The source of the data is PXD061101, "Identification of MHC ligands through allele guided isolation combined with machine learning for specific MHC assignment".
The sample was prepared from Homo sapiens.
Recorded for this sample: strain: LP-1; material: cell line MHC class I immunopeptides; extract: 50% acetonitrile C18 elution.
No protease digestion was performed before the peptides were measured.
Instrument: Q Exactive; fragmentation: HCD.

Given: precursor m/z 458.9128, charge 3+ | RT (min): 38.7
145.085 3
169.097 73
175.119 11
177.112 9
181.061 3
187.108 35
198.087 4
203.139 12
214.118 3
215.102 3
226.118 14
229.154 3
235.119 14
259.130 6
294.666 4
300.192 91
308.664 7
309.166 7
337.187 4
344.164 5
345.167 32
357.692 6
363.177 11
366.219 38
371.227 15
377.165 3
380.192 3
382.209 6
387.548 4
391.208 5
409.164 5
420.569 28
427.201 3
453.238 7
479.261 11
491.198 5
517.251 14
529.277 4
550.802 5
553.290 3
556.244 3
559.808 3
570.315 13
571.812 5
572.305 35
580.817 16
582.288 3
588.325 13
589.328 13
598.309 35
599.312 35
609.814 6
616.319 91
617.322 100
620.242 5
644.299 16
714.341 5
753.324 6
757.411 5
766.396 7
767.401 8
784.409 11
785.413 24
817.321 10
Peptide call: DVSARDWLTRR - 0.90
Molecular formula: C58H95N21O18 | Precursor mass error: +0.1 ppm | Matched intensity: 20% | Cleavages seen: 5 of 10 | Protein's organism: Homo sapiens
Interpreted peaks:
145.085 3 n/a
169.097 73 n/a
175.119 11 y1
177.112 9 n/a
181.061 3 n/a
187.108 35 a2
198.087 4 n/a
203.139 12 n/a
214.118 3 n/a
215.102 3 b2
226.118 14 n/a
229.154 3 n/a
235.119 14 n/a
259.130 6 n/a
294.666 4 n/a
300.192 91 n/a
308.664 7 n/a
309.166 7 n/a
337.187 4 n/a
344.164 5 n/a
345.167 32 n/a
357.692 6 n/a
363.177 11 n/a
366.219 38 y5++
371.227 15 n/a
377.165 3 n/a
380.192 3 n/a
382.209 6 n/a
387.548 4 y9+++
391.208 5 n/a
409.164 5 n/a
420.569 28 y10+++
427.201 3 n/a
453.238 7 parent-NH3+++
479.261 11 n/a
491.198 5 n/a
517.251 14 n/a
529.277 4 b5
550.802 5 n/a
553.290 3 n/a
556.244 3 n/a
559.808 3 n/a
570.315 13 n/a
571.812 5 y9-H2O++
572.305 35 y9-NH3++
580.817 16 y9++
582.288 3 n/a
588.325 13 n/a
589.328 13 n/a
598.309 35 n/a
599.312 35 n/a
609.814 6 n/a
616.319 91 n/a
617.322 100 n/a
620.242 5 n/a
644.299 16 b6
714.341 5 n/a
753.324 6 n/a
757.411 5 n/a
766.396 7 n/a
767.401 8 n/a
784.409 11 n/a
785.413 24 n/a
817.321 10 n/a